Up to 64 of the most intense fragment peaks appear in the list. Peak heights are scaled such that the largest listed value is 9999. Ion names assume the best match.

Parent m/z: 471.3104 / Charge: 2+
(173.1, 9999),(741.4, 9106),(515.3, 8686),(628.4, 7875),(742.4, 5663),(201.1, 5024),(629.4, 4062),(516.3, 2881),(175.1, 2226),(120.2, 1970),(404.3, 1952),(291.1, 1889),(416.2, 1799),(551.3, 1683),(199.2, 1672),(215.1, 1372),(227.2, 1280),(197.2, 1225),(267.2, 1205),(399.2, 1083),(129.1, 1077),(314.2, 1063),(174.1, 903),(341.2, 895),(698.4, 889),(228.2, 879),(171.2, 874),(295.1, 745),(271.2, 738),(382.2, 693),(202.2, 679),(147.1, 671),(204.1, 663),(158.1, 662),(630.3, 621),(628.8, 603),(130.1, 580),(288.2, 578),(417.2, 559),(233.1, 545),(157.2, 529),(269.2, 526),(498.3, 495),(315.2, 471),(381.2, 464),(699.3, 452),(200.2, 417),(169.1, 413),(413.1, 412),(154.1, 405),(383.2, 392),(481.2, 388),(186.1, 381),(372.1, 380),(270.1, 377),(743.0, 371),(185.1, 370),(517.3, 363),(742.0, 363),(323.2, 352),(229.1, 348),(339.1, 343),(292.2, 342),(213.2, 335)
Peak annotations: 175.1 [y1 +R], 288.2 [y2 +L], 416.2 [y3 +Q], 515.3 [y4 +V], 628.4 [y5 +L], 741.4 [y6 +L], 201.1 [b2 +SL], 314.2 [b3 +L], 157.2 [y1-H2O], 158.1 [y1-NH3], 271.2 [y2-NH3], 399.2 [y3-NH3], 173.1 [a2], 417.2 [y3 iso1], 516.3 [y4 iso1]
Matches:
* SLLLVQLR, probability 0.99
Calculated mass: 940.6070 Da
Mass error: -0.7 ppm
Explained intensity: 54%
Bonds covered: 6 of 7
From protein: Phthiocerol/phthiodiolone dimycocerosyl transferase (Tery_3214, Q10ZJ1)
Residues: 44-51
Protein's organism: Trichodesmium erythraeum
Measured neutral mass: 940.606 Da

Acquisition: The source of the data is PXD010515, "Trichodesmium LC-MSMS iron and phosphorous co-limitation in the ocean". Sample: Trichodesmium erythraeum IMS101. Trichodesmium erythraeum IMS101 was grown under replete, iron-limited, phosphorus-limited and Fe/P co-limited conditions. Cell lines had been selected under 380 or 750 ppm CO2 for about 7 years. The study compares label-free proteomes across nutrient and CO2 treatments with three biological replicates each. Sample conditions: strain: IMS101. The protease used was trypsin. The instrument used was Orbitrap Fusion. Fragment m/z values are accurate only to about 0.5.